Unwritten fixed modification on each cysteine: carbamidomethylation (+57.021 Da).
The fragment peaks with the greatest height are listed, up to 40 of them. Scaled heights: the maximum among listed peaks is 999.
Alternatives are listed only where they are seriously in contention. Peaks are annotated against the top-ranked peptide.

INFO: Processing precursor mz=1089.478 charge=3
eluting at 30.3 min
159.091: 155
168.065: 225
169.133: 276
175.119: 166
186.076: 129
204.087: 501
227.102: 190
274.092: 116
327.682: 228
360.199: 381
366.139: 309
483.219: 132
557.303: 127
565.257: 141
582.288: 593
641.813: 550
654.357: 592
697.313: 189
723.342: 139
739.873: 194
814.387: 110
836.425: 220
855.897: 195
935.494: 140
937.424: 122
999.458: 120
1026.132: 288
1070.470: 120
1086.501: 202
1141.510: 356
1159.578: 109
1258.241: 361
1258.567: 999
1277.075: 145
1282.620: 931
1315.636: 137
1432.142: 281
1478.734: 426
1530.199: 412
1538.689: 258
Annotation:
ion	m/z
y1	175.12
y3	360.20
y6	723.34
y7	836.43
y8	935.49
y12	1315.64
immonium W	159.09
Suggested sequence: WACQQGTHCPSTCTLYGEGHVITFDGQR 60%; anything else 40%
Precursor neutral mass: 3265.412 Da

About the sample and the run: Proteins were subjected to digestion with trypsin. Method used for fragmentation: HCD.